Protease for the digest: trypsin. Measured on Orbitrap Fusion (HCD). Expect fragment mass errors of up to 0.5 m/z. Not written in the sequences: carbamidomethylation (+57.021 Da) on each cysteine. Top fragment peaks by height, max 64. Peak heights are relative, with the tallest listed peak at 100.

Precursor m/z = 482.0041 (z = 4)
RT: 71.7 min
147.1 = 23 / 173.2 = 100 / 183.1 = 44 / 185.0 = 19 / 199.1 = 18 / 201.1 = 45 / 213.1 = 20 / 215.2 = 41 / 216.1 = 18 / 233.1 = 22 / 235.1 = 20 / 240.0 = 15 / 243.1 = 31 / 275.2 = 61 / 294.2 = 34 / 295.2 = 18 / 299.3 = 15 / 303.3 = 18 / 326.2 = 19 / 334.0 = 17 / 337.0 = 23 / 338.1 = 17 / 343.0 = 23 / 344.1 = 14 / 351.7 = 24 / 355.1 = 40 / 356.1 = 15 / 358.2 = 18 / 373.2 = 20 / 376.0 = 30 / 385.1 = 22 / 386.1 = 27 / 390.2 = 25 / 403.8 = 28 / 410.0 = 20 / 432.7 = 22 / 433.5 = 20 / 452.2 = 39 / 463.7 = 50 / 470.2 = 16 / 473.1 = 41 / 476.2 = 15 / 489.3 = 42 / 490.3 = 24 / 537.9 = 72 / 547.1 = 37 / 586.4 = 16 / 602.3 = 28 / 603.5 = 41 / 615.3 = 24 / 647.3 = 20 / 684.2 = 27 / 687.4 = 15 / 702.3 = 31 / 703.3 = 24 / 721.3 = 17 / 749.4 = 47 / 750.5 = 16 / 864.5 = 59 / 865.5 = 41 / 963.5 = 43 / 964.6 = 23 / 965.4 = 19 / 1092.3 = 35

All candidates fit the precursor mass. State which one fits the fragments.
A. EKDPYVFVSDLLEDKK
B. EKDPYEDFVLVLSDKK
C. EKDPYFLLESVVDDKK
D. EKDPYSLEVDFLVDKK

D, sequence EKDPYSLEVDFLVDKK. Matching the b and y ions to the spectrum gives 7 for A, 7 for B, 9 for C and 16 for D.

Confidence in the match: 99%
Fragment annotation: y1 (147.1), b2-H2O (240.0), y2 (275.2), b3-H2O (355.1), b3 or y3-NH3 (373.2), y3 (390.2), y7^2+ (432.7), b4 (470.2), y4 (489.3), y9^2+ (547.1), y5 (602.3), y10^2+ (603.5), b5-H2O (615.3), y11^2+ (647.3), b6-H2O (702.3), y6 (749.4), y6 M+1 (750.5), y7 (864.5), y7 M+1 (865.5), y8 (963.5), y8 M+1 (964.6)